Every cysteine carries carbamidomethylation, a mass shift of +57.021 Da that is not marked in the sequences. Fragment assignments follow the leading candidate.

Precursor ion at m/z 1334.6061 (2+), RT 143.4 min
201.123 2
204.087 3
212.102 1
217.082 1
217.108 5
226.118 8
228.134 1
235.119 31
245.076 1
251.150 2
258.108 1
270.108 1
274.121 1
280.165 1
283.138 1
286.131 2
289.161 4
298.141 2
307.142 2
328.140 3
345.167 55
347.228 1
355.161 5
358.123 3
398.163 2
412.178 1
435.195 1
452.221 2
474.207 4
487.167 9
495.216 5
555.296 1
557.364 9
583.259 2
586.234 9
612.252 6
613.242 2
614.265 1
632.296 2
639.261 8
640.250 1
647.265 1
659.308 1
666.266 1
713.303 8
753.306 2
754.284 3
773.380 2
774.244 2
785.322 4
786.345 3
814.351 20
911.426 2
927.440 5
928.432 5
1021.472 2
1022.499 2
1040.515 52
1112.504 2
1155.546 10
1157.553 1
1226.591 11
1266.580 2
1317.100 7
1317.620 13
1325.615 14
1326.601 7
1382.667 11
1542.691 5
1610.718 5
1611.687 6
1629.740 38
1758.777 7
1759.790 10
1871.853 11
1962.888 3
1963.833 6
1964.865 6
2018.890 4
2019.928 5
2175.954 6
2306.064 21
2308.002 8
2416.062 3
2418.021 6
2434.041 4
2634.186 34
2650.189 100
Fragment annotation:
  289.161 y3 +GGR
  452.221 y4 +Y
  612.252 y5 +C
  713.303 y6 +T
  814.351 y7 +T
  927.440 y8 +I
  1040.515 y9 +L
  1155.546 y10 +D
  1226.591 y11 +A
  1382.667 y13 +GV
  1542.691 y14 +C
  1629.740 y15 +S
  1758.777 y16 +E
  1871.853 y17 +L
  2306.064 y21
  235.119 b2 +HP
  435.195 y4-NH3
  1022.499 y9-H2O
  2416.062 y22-H2O
  217.108 b2-H2O
  345.167 b3-H2O
  474.207 b4-H2O
  1021.472 b9-H2O
  1610.718 b15-H2O
  1611.687 b15-NH3
  1325.615 precursor-H2O++
  217.082 ES internal
  226.118 PQ internal
  228.134 GVA internal
  258.108 QE internal
  355.161 PQE internal
  1759.790 y16 M+1
Suggested sequence: HPQEGTFLESCGVADLITTCYGGR - very strong
Elemental formula: C113H174N32O39S2
Mass error: -3.0 ppm
Matched intensity: 54%
Bond coverage: 16 of 23
Order not fixed by the main ion series: H1-P2, E4-F7, G12-V13, G22-R24

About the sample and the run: The biological material was derived from Schistosoma mansoni. Recorded for this sample: material: male head; time: adult, 45 days after mouse infection; sex: male. Enzyme used for proteolysis: trypsin.